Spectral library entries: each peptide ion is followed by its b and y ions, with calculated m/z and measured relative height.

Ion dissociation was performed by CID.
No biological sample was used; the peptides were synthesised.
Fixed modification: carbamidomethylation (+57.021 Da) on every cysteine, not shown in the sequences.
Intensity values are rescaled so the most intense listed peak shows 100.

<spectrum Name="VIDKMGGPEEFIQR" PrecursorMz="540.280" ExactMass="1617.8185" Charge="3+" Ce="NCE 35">
<m_z>175.119 208.634 213.160 228.644 282.169 294.165 303.178 328.187 346.690 351.186 399.713 411.211 416.262 456.282 459.738 464.234 488.248 516.759 528.755 563.330 582.279 587.322 602.289 644.344 646.327 658.831 692.373 701.365 703.840 722.861 760.382 798.418 821.415 918.468 927.460 975.489 1032.511 1056.503 1163.551 1203.571 1316.656</m_z>
<abundance>1 1 7 1 1 1 4 1 1 1 1 1 5 1 2 3 1 1 6 6 1 1 3 1 3 1 5 2 100 1 12 1 1 1 1 1 1 1 1 1 1</abundance>
<label>"y1+" "y3++" "b2+" "b4++" "y4++" "b5++" "y2+" "b3+" "y5++" "b7++" "b8++" "y6++" "y3+" "b4+" "y7++" "b9++" "y8++" "y9++" "b10++" "y4+" "y10++" "b5+" "b11++" "b6+" "y11++" "b12++" "y5+" "b7+" "y12++" "b13++" "y13++" "b8+" "y6+" "y7+" "b9+" "y8+" "y9+" "b10+" "y10+" "b11+" "b12+"</label>
</spectrum>

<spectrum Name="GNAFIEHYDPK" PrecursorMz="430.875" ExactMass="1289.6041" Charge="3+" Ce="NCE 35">
<m_z>147.113 172.072 180.100 243.109 244.166 330.161 359.193 385.185 390.177 394.682 451.224 466.717 503.261 522.256 524.230 524.759 560.277 572.757 617.299 632.304 659.315 769.363 788.357 901.441 932.426</m_z>
<abundance>1 10 1 8 61 1 1 2 3 13 42 2 2 1 100 100 44 1 1 1 5 1 1 1 1</abundance>
<label>"y1+" "b2+" "y3++" "b3+" "y2+" "y5++" "y3+" "b7++" "b4+" "y6++" "y7++" "b8++" "b5+" "y4+" "b9++" "y8++" "y9++" "b10++" "y10++" "b6+" "y5+" "b7+" "y6+" "y7+" "b8+"</label>
</spectrum>

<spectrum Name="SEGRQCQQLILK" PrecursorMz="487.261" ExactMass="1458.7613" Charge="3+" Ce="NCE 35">
<m_z>147.113 187.144 215.606 217.082 243.686 260.197 274.103 279.635 307.715 359.650 371.745 373.281 423.680 430.204 451.760 486.365 487.709 515.789 544.251 558.263 593.840 600.793 614.424 622.351 657.335 686.872 718.294 742.482 846.352 902.513 974.411 1030.571 1087.495 1200.579</m_z>
<abundance>1 1 1 11 1 2 1 1 1 2 1 2 2 1 1 1 1 1 3 1 1 3 10 100 3 5 1 2 1 1 1 1 1 1</abundance>
<label>"y1+" "y3++" "b4++" "b2+" "y4++" "y2+" "b3+" "b5++" "y5++" "b6++" "y6++" "y3+" "b7++" "b4+" "y7++" "y4+" "b8++" "y8++" "b9++" "b5+" "y9++" "b10++" "y5+" "y10++" "b11++" "y11++" "b6+" "y6+" "b7+" "y7+" "b8+" "y8+" "b9+" "b10+"</label>
</spectrum>

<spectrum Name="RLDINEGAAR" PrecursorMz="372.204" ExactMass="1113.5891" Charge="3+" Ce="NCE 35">
<m_z>123.582 159.100 175.119 187.611 193.113 246.156 249.655 252.132 270.192 306.677 309.154 317.193 374.215 385.219 399.709 423.209 435.227 470.746 479.751 498.303 503.257 612.346 617.300 741.389 798.410 845.411 869.448</m_z>
<abundance>1 6 26 6 1 100 7 11 4 49 16 41 3 34 28 3 17 5 3 50 35 34 1 2 2 1 1</abundance>
<label>"y2++" "y3++" "y1+" "y4++" "b3++" "y2+" "b4++" "y5++" "b2+" "b5++" "y6++" "y3+" "y4+" "b3+" "b7++" "y8++" "b8++" "b9++" "y9++" "b4+" "y5+" "b5+" "y6+" "b6+" "b7+" "y8+" "b8+"</label>
</spectrum>

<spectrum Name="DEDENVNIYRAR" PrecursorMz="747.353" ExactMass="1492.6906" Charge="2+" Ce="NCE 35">
<m_z>245.077 246.156 360.104 396.727 402.257 446.262 489.146 503.283 565.320 567.804 603.189 625.318 660.297 678.405 689.839 702.258 792.448 816.301 891.516 929.385 1005.559 1092.448 1134.601 1248.549 1249.628 1319.586</m_z>
<abundance>2 1 2 1 1 2 1 24 3 85 3 35 1 2 100 4 3 1 1 2 1 1 1 2 1 4</abundance>
<label>"b2+" "y2+" "b3+" "y6++" "y3+" "y7++" "b4+" "y8++" "y4+" "y9++" "b5+" "y10++" "b11++" "y5+" "y11++" "b6+" "y6+" "b7+" "y7+" "b8+" "y8+" "b9+" "y9+" "b10+" "y10+" "b11+"</label>
</spectrum>

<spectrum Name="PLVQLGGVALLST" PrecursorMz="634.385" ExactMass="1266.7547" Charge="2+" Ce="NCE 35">
<m_z>207.098 211.144 310.213 320.182 433.266 438.271 504.303 551.355 603.371 608.377 660.393 665.398 717.414 764.466 830.498 835.504 948.588 958.557 1057.625 1061.672 1148.704</m_z>
<abundance>18 4 12 11 10 12 57 28 12 14 5 7 25 85 16 28 65 22 1 100 2</abundance>
<label>"y2+" "b2+" "b3+" "y3+" "y4+" "b4+" "y5+" "b5+" "y6+" "b6+" "y7+" "b7+" "y8+" "b8+" "y9+" "b9+" "b10+" "y10+" "y11+" "b11+" "b12+"</label>
</spectrum>

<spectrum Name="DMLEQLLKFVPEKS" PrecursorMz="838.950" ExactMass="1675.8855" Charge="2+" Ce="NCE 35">
<m_z>234.145 247.075 360.159 363.187 460.240 474.282 486.265 489.201 559.309 609.334 617.260 659.374 706.377 715.916 722.381 730.344 781.437 786.429 843.428 947.556 971.523 1060.640 1118.591 1188.699 1217.660 1314.713 1317.741 1430.825 1443.755</m_z>
<abundance>1 2 3 2 57 2 3 5 11 14 7 12 17 30 14 28 26 54 13 14 9 13 18 5 100 1 5 1 10</abundance>
<label>"y2+" "b2+" "b3+" "y3+" "y4+" "y8++" "b8++" "b4+" "y5+" "b10++" "b5+" "y11++" "y6+" "y12++" "b12++" "b6+" "y13++" "b13++" "b7+" "y8+" "b8+" "y9+" "b9+" "y10+" "b10+" "b11+" "y11+" "y12+" "b12+"</label>
</spectrum>

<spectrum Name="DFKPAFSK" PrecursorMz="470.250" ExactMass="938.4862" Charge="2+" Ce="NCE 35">
<m_z>147.113 234.145 263.103 280.147 339.203 381.213 391.198 397.198 412.737 452.250 488.250 549.303 559.287 677.398 706.356 793.388 824.466</m_z>
<abundance>1 2 3 1 9 1 1 1 100 4 1 70 1 18 3 3 1</abundance>
<label>"y1+" "y2+" "b2+" "b5++" "y6++" "y3+" "b3+" "b7++" "y7++" "y4+" "b4+" "y5+" "b5+" "y6+" "b6+" "b7+" "y7+"</label>
</spectrum>

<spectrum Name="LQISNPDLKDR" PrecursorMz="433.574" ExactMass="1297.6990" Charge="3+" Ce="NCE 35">
<m_z>175.119 209.624 242.150 266.166 290.146 355.234 372.206 418.241 429.227 442.266 472.743 529.285 531.325 556.309 562.801 593.315 646.352 653.362 743.405 768.389 857.448 881.473 944.480</m_z>
<abundance>1 1 29 9 1 5 4 1 1 1 23 100 2 1 1 10 1 1 1 2 1 1 1</abundance>
<label>"y1+" "y3++" "b2+" "y4++" "y2+" "b3+" "y6++" "y3+" "y7++" "b4+" "y8++" "y9++" "y4+" "b5+" "b10++" "y10++" "y5+" "b6+" "y6+" "b7+" "y7+" "b8+" "y8+"</label>
</spectrum>

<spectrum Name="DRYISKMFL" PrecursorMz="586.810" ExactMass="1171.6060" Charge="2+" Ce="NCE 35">
<m_z>272.135 274.645 279.170 313.173 318.161 369.715 382.208 410.211 435.199 447.729 451.246 521.263 529.297 538.306 548.283 625.338 635.315 738.422 763.410 894.450 901.485 1041.519 1057.586</m_z>
<abundance>3 1 33 1 1 1 2 9 5 18 2 61 100 6 23 6 12 3 38 34 3 2 1</abundance>
<label>"b2+" "b4++" "y2+" "y5++" "b5++" "y6++" "b6++" "y3+" "b3+" "b7++" "y7++" "b8++" "y8++" "y4+" "b4+" "y5+" "b5+" "y6+" "b6+" "b7+" "y7+" "b8+" "y8+"</label>
</spectrum>

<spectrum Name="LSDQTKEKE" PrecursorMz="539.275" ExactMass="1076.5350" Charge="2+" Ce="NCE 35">
<m_z>201.123 267.150 276.155 316.150 317.674 381.703 401.701 405.198 439.217 444.209 465.748 482.733 533.293 545.257 634.341 673.352 762.399 802.394 877.426 930.489 964.458</m_z>
<abundance>16 1 14 11 3 9 2 7 62 13 68 65 100 1 15 8 12 22 65 37 18</abundance>
<label>"b2+" "y4++" "y2+" "b3+" "y5++" "y6++" "b7++" "y3+" "y7++" "b4+" "b8++" "y8++" "y4+" "b5+" "y5+" "b6+" "y6+" "b7+" "y7+" "b8+" "y8+"</label>
</spectrum>

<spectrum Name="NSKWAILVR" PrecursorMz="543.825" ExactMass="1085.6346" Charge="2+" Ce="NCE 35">
<m_z>175.119 202.082 258.632 274.187 286.200 294.150 330.177 350.692 379.240 387.271 407.235 443.287 486.803 500.355 516.257 571.393 587.294 700.378 757.472 813.462 885.567 912.530 972.599</m_z>
<abundance>3 2 1 4 1 1 5 1 1 12 1 37 15 16 15 52 3 4 100 2 7 4 1</abundance>
<label>"y1+" "b2+" "b4++" "y2+" "y5++" "b5++" "b3+" "b6++" "y6++" "y3+" "b7++" "y7++" "y8++" "y4+" "b4+" "y5+" "b5+" "b6+" "y6+" "b7+" "y7+" "b8+" "y8+"</label>
</spectrum>

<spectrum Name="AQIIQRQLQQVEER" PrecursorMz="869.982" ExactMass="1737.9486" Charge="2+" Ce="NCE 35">
<m_z>304.162 313.187 419.748 426.271 433.204 451.241 476.290 515.270 532.273 540.320 554.330 593.320 604.349 653.883 657.350 660.331 710.431 713.892 718.404 770.434 782.926 788.390 834.463 838.489 901.474 951.573 1029.532 1079.632 1185.633 1207.691 1306.759 1313.692 1426.776 1435.802 1564.844</m_z>
<abundance>35 11 1 5 9 1 1 3 13 2 3 5 4 2 5 16 20 5 3 9 3 22 3 18 23 24 41 36 1 21 30 1 1 100 44</abundance>
<label>"y2+" "b3+" "b7++" "b4+" "y3+" "y7++" "b8++" "y8++" "y4+" "b9++" "b5+" "y9++" "b10++" "b11++" "y10++" "y5+" "b6+" "y11++" "b12++" "y12++" "b13++" "y6+" "y13++" "b7+" "y7+" "b8+" "y8+" "b9+" "y9+" "b10+" "b11+" "y10+" "y11+" "b12+" "b13+"</label>
</spectrum>